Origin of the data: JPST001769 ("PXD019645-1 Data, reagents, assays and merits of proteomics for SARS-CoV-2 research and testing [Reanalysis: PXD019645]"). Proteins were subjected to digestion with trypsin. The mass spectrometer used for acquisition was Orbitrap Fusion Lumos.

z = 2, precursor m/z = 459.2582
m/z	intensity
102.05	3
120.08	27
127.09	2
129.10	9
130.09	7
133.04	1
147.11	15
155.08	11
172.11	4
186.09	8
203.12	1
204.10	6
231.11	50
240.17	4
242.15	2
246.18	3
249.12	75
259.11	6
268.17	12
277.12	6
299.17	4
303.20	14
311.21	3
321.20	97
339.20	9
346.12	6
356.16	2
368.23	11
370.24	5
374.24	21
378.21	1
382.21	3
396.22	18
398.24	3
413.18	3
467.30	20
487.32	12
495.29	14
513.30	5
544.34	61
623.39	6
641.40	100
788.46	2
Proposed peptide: EFPGLAGVK
Reliability: high, 99%
Calculated mass: 916.5018 Da
Error: +0.0 ppm
Share of listed intensity explained: 80%
Observed mass: 916.502 Da
Ions assigned:
  641.40 y7
  321.20 y7 2+
  249.12 a2
  544.34 y6
  120.08 immonium F
  374.24 y4
  396.22 internal PGLAG
  147.11 y1
  495.29 internal PGLAGV
  303.20 y3
  487.32 y5
  268.17 internal PGL
  155.08 internal PG
  339.20 internal PGLA
  129.10 y1-H2O
  130.09 y1-NH3
  259.11 b2-H2O
  277.12 b2
  299.17 internal GLAG
  246.18 y2
  413.18 b4-H2O
  102.05 a1
  127.09 internal PG-CO
  356.16 b3-H2O
  788.46 y8
  242.15 internal GLA